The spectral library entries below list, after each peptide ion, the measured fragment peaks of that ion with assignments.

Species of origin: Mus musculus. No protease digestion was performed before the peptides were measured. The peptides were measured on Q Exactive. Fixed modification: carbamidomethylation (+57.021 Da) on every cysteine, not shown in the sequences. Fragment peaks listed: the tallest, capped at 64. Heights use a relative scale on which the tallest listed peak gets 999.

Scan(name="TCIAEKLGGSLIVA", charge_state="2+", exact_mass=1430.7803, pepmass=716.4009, data=[(101.069,96),(102.055,202,"immonium E"),(104.053,92),(110.072,377),(119.082,296),(129.102,999),(133.043,44,"immonium C(cam)"),(136.075,616),(143.118,88),(159.091,124),(173.128,181),(175.119,128),(183.113,45),(183.148,47),(185.164,151),(189.123,475,"y(2)"),(199.106,58),(199.180,45),(201.123,176),(213.160,107),(215.138,52),(223.107,68),(226.118,51),(227.047,84),(227.102,47),(227.174,44),(228.133,54,"int(LGG)"),(234.090,101,"a(2)"),(239.154,405),(240.134,120),(262.085,687,"b(2)"),(272.150,65),(284.161,200),(315.167,50,"int(LGGS)"),(369.249,50),(375.168,211,"b(3)"),(428.251,63,"int(EKLG)"),(443.262,141),(446.204,74,"b(4)"),(551.798,63),(556.342,156),(575.247,139,"b(5)"),(669.423,175),(685.378,50),(703.342,69,"b(6)"),(718.499,64),(738.407,56),(756.422,71),(757.408,54),(805.414,46),(816.422,132,"b(7)"),(818.432,70),(841.518,57),(869.500,163),(912.462,59,"b(9)-H2O"),(947.475,59),(998.494,51),(999.473,245,"b(10)-H2O"),(1017.492,177,"b(10)"),(1018.514,99),(1102.590,72,"a(11)"),(1112.562,134,"b(11)-H2O"),(1130.599,273,"b(11)"),(1131.584,203)])
Estimated probability: 99%

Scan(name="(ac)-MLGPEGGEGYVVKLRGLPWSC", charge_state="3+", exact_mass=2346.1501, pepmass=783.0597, data=[(101.071,85),(102.055,142,"immonium E"),(104.053,208,"immonium M"),(110.072,194),(120.081,519),(127.087,307,"int(GP-CO)"),(129.102,773),(130.065,191),(133.043,136,"immonium C(cam)"),(136.076,317,"immonium Y"),(143.118,116,"int(LG-CO)"),(146.063,180,"a(1)"),(155.081,326,"int(GP)"),(159.092,108,"immonium W"),(162.022,93),(171.113,144,"int(LG)"),(174.058,180,"b(1)"),(179.048,703,"y(1)"),(187.071,119,"int(EG)"),(199.108,252,"int(PE-CO)"),(201.123,96),(227.102,326,"int(PE)"),(244.092,71,"int(EGG)"),(244.165,101),(248.070,75,"y(2)-H2O"),(256.143,132,"int(PW-CO)"),(266.080,564,"y(2)"),(284.137,292,"int(PW)"),(287.142,513,"b(2)"),(341.145,103,"int(GPEG)"),(344.163,130,"b(3)"),(371.170,218,"int(PWS)"),(452.161,92,"y(3)"),(470.188,167,"int(PEGGE)"),(527.210,60,"int(PEGGEG)"),(549.211,858,"y(4)"),(768.415,66),(785.410,58),(869.954,78),(875.418,159,"y(7)"),(885.985,87),(890.462,86),(944.969,143,"y(17)-H2O++"),(988.502,263,"y(8)"),(1003.497,170),(1116.603,188,"y(9)"),(1117.586,217),(1215.666,285,"y(10)"),(1229.687,136),(1314.730,209,"y(11)"),(1427.806,87),(1455.776,331),(1477.768,100),(1484.775,62),(1512.791,126),(1534.812,65,"y(13)"),(1710.916,123),(1777.912,999,"y(16)"),(1795.933,113),(1826.922,129),(1906.945,577,"y(17)"),(2004.001,797,"y(18)"),(2061.017,878,"y(19)"),(2062.095,115)])
Estimated probability: 99%

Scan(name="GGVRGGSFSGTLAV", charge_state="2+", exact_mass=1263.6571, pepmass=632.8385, data=[(101.070,48),(102.056,65),(104.053,29),(110.071,150),(113.071,30),(115.087,29),(118.087,127,"y(1)"),(120.081,450,"immonium F"),(129.102,471),(130.050,30),(131.081,27),(133.043,56),(136.076,209),(140.068,41),(143.118,67),(147.076,29),(157.134,78,"int(LA-CO)"),(159.091,60),(169.133,29),(171.113,28,"y(2)-H2O"),(173.092,34),(175.119,30),(185.129,88,"int(LA)"),(185.165,76),(187.108,26),(187.144,60,"int(TL-CO)"),(189.123,221,"y(2)"),(207.112,25),(213.159,56),(215.139,75,"int(TL)"),(216.102,32),(226.154,31),(228.098,102),(249.124,61),(281.124,65),(316.129,406),(394.194,38,"b(9)-H2O++"),(415.198,135),(431.712,30,"b(10)++"),(451.218,52),(464.226,91),(482.234,70,"b(11)++"),(515.776,115),(530.269,32,"b(12)-NH3++"),(539.279,28),(571.295,36,"b(7)"),(607.271,28),(631.060,71),(690.367,76,"a(8)"),(718.362,195,"b(8)"),(739.330,34),(777.404,29,"a(9)"),(805.390,123,"b(9)"),(856.381,31),(862.418,135,"b(10)"),(863.410,35),(917.456,159),(919.444,122),(935.467,168,"a(11)"),(945.452,999,"b(11)-H2O"),(963.460,513,"b(11)"),(1048.551,219,"a(12)"),(1076.546,139,"b(12)"),(1622.925,203)])
Estimated probability: 99%

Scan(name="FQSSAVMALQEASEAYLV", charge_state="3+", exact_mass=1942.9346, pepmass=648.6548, data=[(101.069,136,"immonium Q"),(102.055,250,"immonium E"),(104.053,123,"immonium M"),(110.072,143),(118.086,242,"y(1)"),(119.050,74),(120.081,596,"immonium F"),(129.102,314),(132.102,32),(136.076,999,"immonium Y"),(141.102,34),(143.118,32),(155.118,91),(159.092,46),(165.102,90),(171.149,201),(172.060,34),(173.092,33),(173.128,42),(175.119,137),(183.113,110),(185.164,48),(199.072,40),(199.144,105),(200.139,485),(201.086,70),(201.123,89),(203.139,38),(215.139,56),(217.082,115),(219.148,32),(228.135,135),(229.118,41),(231.171,219,"y(2)"),(242.149,115),(243.134,54),(246.108,38,"int(SSA)"),(249.160,39),(258.108,153),(270.108,68,"int(EAS-H2O)"),(276.134,255,"b(2)"),(288.119,123,"int(EAS)"),(329.145,40,"int(QEA)"),(345.179,45,"int(SSAV)"),(354.691,35),(359.239,52),(363.167,47,"b(3)"),(411.691,31),(470.183,33),(521.229,32,"b(5)"),(620.303,162,"b(6)"),(676.298,36),(691.344,38),(708.379,249),(744.396,44),(751.335,32,"b(7)"),(760.807,45),(797.781,46),(822.377,111,"b(8)"),(935.459,34,"b(9)"),(952.500,60),(1067.532,95),(1196.612,43),(1484.192,40)])
Estimated probability: 99%